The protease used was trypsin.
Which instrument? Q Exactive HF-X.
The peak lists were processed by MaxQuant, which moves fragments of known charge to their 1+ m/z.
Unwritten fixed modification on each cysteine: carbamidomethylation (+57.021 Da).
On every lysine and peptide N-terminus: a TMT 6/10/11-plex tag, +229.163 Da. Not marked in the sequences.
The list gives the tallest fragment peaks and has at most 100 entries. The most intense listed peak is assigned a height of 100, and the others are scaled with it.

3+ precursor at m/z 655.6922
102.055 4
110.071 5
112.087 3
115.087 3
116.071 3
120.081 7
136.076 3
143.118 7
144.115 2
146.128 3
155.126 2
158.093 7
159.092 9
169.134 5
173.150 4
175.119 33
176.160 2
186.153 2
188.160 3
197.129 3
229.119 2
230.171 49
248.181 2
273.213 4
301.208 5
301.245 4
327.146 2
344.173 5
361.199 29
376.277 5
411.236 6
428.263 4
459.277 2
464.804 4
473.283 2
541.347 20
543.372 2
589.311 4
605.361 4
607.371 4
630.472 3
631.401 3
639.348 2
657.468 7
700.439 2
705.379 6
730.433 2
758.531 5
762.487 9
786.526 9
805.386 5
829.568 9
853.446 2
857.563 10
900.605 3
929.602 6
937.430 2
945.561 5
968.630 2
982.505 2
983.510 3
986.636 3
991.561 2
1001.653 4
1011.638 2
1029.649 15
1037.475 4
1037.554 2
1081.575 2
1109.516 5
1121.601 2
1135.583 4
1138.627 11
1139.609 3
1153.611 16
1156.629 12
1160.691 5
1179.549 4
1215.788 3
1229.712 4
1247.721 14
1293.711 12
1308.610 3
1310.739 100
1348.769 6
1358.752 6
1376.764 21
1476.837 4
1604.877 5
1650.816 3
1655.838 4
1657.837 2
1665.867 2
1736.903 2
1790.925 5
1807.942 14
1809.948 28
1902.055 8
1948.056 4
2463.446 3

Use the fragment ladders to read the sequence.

The precursor, m/z 655.6922 with charge state 3+, has neutral mass 1964.055 Da.

The y ions, taken from the C-terminus, build up from water plus a proton (19.018):
y1 175.119: +156.101 = R
y2 361.199: +186.080 = W
y4 589.311: +228.112 = a gap that could be D + L/I, or E + V, or M + P
y6 805.386: +216.075 = a gap that could be D + T, or E + S
y8 1037.475: +232.089 = a gap that could be M + T
y10 1179.549: +142.074 = a gap consistent with A + A
Subtracting the last y ion from MH+: 785.51 = a gap (residues unknown)

b series, N-terminal residue first, counted from a proton (1.007):
b1 301.208: +300.201 = A with the terminal +229.16
b3 786.526: +485.318 = a gap that could be K(+229.16) + Q
b4 857.563: +71.037 = A
b6 1029.649: +172.086 = a gap that could be A + T
b7 1160.691: +131.042 = M
b8 1247.721: +87.030 = S
b9 1376.764: +129.043 = E
b11 1604.877: +228.113 = a gap that could be D + L/I, or E + V, or M + P
Step from the last b ion to MH+ less water: 342.17 = a gap that could be R + W

Across the two ladders, b 857.563 to the complement of y 1037.475: 71.03 = A
Across the two ladders, b 1029.649 to the complement of y 1037.475: 101.05 = T

These singly charged ions give only part of the sequence: A<gap 485.318>AATMSE<gap 228.113>WR.

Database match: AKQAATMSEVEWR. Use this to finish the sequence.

- K[TMT6plex]Q: calculated 485.316, observed 485.318
- VE: calculated 228.111, observed 228.113
Peptide mass: 1964.056 Da (calculated).

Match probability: 99%
Peak labels: 102.055: imm E, 112.087: imm R-NH3, 158.093: y(1)-NH3, 159.092: imm W, 175.119: y(1), 230.171: intact tag, 273.213: a(1), 301.208: b(1), 344.173: y(2)-NH3, 361.199: y(2), 464.804: b(5)^2, 589.311: y(4), 630.472: a(2), 758.531: a(3), 786.526: b(3), 805.386: y(6), 829.568: a(4), 857.563: b(4), 1001.653: a(6), 1011.638: b(6)-H2O, 1029.649: b(6), 1037.475: y(8), 1160.691: b(7), 1179.549: y(10), 1229.712: b(8)-H2O, 1247.721: b(8), 1348.769: a(9), 1358.752: b(9)-H2O, 1376.764: b(9), 1604.877: b(11)